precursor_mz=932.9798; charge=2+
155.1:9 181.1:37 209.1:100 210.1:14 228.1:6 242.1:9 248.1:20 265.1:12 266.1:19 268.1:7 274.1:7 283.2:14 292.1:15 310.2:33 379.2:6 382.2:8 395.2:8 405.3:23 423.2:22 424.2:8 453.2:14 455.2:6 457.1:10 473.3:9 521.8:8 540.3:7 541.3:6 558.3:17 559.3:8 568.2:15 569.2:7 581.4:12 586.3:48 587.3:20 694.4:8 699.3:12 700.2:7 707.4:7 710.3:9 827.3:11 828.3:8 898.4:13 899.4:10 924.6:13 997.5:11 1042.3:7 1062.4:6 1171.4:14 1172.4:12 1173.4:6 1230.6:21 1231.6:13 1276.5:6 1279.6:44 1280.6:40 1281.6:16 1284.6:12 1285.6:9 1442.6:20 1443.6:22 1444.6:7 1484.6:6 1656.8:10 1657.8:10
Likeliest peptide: HATIYPTEEELQAVQK(+8.01) (99%)
Chemical formula: C76[13C]6H129N19[15N]2O28; Explained intensity: 69%; Bond coverage: 12 of 15; Taxon: Homo sapiens; Measured neutral mass: 1863.945 Da; Order not shown by the fragments: H1-A2, P6-E8
What each peak is:
ion	m/z
y1	155.1
a2	181.1
b2	209.1
y2-H2O	265.1
y2-NH3	266.1
y2	283.2
b3-H2O	292.1
b3	310.2
y3	382.2
a4	395.2
b4-H2O	405.3
b4	423.2
b4 13C	424.2
y4	453.2
b8++	457.1
b9++	521.8
a5	558.3
b5-H2O	568.2
y5	581.4
b5	586.3
b5 13C	587.3
y6	694.4
b10	1171.4
b10 13C	1172.4
y11	1279.6
y11 13C	1280.6
b11	1284.6
b11 13C	1285.6
y12	1442.6
y12 13C	1443.6
y14	1656.8
y14 13C	1657.8

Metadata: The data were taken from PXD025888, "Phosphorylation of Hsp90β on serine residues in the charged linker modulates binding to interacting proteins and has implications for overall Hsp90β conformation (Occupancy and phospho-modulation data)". Organism(s): Homo sapiens. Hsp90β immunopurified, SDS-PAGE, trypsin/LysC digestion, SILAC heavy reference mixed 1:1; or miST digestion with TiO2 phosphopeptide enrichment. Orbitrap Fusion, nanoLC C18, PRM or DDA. MS/MS acquired on Orbitrap Fusion. The fragment scans are low resolution (about ±0.5 m/z).